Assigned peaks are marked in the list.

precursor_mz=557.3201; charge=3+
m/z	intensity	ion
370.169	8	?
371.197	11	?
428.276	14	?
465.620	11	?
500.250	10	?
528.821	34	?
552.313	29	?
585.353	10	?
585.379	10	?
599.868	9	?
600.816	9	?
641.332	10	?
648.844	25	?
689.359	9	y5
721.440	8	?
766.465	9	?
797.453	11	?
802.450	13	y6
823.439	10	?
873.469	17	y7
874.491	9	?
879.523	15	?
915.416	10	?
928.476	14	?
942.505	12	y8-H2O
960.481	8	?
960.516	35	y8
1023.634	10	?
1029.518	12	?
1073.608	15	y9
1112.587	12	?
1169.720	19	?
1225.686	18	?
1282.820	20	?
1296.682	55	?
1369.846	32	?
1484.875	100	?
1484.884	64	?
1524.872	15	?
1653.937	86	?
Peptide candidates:
  LLLEQISALYELHK (confidence 90%)
Calculated mass: 1668.9451 Da | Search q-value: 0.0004 | Observed mass: 1668.938 Da | Residues the ladder does not order: L1-Q5, Y10-K14

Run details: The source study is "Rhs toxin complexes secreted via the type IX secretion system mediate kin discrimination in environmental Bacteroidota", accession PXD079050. Sample species: Chryseobacterium nematophagum. Sample details: material: culture supernatant (secreted proteins); time: overnight culture; extract: TCA precipitation. Cleaved with trypsin. The mass spectrometer was timsTOF HT.